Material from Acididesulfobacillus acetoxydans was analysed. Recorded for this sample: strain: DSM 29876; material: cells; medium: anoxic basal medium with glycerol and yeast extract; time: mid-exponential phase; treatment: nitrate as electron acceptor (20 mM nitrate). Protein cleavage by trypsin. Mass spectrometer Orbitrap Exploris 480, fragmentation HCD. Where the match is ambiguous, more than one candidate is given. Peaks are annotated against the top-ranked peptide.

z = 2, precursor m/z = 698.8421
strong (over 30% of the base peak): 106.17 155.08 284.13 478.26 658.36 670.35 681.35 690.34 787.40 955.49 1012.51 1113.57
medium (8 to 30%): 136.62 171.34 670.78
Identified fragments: 658.36 (y8), 787.40 (y9), 955.49 (y11), 478.26 (y11 2+), 1012.51 (y12), 1113.57 (y13), 155.08 (b2), 284.13 (b3), 690.34 (prec-NH3 2+)
Best candidate: GPETGPAEGPAAGSAK
Certainty: 0.90
Alternatives: none in contention
Theoretical neutral mass: 1395.6630 Da | Bonds covered: 6 of 15 | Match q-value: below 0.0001 | Measured neutral mass: 1395.670 Da | Order not shown by the fragments: G1-P2, P6-A7, G9-K16